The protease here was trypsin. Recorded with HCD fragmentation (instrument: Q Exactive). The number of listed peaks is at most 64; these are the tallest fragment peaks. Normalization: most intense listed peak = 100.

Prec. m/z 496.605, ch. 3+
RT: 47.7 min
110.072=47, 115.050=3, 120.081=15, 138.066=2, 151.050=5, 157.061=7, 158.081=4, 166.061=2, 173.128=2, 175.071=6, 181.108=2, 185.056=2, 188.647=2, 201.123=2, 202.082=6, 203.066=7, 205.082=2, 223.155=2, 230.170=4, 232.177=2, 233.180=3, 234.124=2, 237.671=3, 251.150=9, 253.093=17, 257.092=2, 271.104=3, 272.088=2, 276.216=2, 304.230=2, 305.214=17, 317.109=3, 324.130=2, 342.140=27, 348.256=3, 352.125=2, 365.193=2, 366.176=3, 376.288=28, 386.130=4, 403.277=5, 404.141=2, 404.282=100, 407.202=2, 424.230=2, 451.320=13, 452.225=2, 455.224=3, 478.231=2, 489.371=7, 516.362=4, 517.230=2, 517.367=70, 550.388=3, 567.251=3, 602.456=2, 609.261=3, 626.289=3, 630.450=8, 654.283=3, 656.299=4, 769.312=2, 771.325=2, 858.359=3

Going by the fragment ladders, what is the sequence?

The precursor sits at m/z 496.605 with charge 3+, so the neutral mass is 1486.793 Da.

y series (read from the C-terminus; start 19.018, water plus a proton):
y(n) 205.082: +186.064 = a gap that may be W, or A + D, or E + G (this step gives no order)
y(n) 342.140: +137.058 = H
y(n) 455.224: +113.084 = L/I
y(n) 656.299: +201.075 = a gap that may be N + S (this step gives no order)
y(n) 771.325: +115.026 = D
y(n) 858.359: +87.034 = S
Beyond the last y ion, up to the whole peptide (MH+): 629.44 = an unread stretch

b series read N-terminus first; origin at a proton (1.007):
b1 404.282: +403.275 = V with the terminal +304.21
b2 517.367: +113.085 = L/I
b3 630.450: +113.083 = L/I

These singly charged ions give only part of the sequence: [TMTpro]-VLLSD[gap 201.075]LH[gap 186.064]. L is written for L/I.

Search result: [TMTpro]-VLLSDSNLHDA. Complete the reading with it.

Gap 201.075 -> SN (201.075)
Gap 186.064 -> DA (186.064)
The whole peptide comes to 1486.795 Da, against 1486.793 measured.

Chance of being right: 0.99
Matched peaks: y2 at 205.082, y3 at 342.140, y4 at 455.224, y6 at 656.299, y7 at 771.325, y8 at 858.359, b1 at 404.282, b2 at 517.367, b3 at 630.450, y3-H2O at 324.130, a1 at 376.288, a2 at 489.371, a3 at 602.456, int(LS-CO) at 173.128, int(SD-CO) at 175.071, int(SD-H2O) at 185.056, int(LS) at 201.123, int(SN) at 202.082, int(SD) at 203.066, int(LH-CO) at 223.155, int(LH) at 251.150, int(HD) at 253.093, int(DSN) at 317.109, int(NLH) at 365.193, int(LHD) at 366.176, int(SDSN) at 404.141, int(SNLH) at 452.225, H immonium at 110.072, whole tag at 305.214